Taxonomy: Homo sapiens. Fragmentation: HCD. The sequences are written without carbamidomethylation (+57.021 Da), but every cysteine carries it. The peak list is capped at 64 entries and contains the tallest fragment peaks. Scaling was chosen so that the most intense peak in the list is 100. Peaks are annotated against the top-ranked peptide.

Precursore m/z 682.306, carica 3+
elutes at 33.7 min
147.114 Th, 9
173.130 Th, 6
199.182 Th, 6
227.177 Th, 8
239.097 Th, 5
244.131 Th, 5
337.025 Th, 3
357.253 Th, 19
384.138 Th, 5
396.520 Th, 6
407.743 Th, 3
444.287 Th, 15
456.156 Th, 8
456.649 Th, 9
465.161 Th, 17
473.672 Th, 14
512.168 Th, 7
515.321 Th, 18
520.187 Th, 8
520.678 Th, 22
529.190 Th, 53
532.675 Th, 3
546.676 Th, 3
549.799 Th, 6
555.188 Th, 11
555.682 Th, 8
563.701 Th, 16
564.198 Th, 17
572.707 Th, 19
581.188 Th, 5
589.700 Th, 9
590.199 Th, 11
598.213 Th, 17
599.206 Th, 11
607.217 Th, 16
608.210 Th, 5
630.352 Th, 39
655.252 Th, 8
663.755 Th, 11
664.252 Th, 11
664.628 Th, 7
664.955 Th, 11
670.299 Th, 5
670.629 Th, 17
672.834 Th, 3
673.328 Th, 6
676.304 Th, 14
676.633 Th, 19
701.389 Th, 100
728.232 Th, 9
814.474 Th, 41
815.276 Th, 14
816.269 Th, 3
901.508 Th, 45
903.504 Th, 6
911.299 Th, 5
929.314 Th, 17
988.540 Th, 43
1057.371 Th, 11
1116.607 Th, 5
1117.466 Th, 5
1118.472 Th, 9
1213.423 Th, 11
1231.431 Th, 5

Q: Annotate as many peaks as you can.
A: 701.389 (y_7) | 529.190 (b_9^2) | 901.508 (y_9) | 988.540 (y_10) | 814.474 (y_8) | 630.352 (y_6) | 520.678 (b_9-NH3^2) | 676.633 (precursor-NH3^3) | 572.707 (b_10^2) | 357.253 (y_3) | 515.321 (y_5) | 465.161 (b_8^2) | 564.198 (b_10-NH3^2) | 929.314 (b_8) | 607.217 (b_11-H2O^2) | 563.701 (b_10-H2O^2) | 444.287 (y_4) | 815.276 (b_7) | 676.304 (precursor-H2O^3) | 664.252 (b_12-NH3^2) | 663.755 (b_12-H2O^2) | 1213.423 (b_11-H2O) | 1057.371 (b_9) | 456.649 (b_8-NH3^2) | 728.232 (b_6) | 147.114 (y_1) | 520.187 (b_9-H2O^2) | 456.156 (b_8-H2O^2) | 549.799 (y_11-H2O^2) | 1116.607 (y_11) | 911.299 (b_8-H2O) | 1231.431 (b_11) | 384.138 (b_3) | 407.743 (y_8^2)

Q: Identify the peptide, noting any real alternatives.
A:
* DMHDDNSNQSSIADASPIK	firm, 99%

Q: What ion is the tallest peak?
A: The peak at m/z 701.389 belongs to y_7, i.e. the last 7 residues (ADASPIK), charge 1+.

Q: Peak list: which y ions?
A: y1, y3, y4, y5, y6, y7, y8, y9, y10 and y11.

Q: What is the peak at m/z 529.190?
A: For m/z 529.190, the assignment is b_9^2: the first 9 residues (DMHDDNSNQ), charge 2+.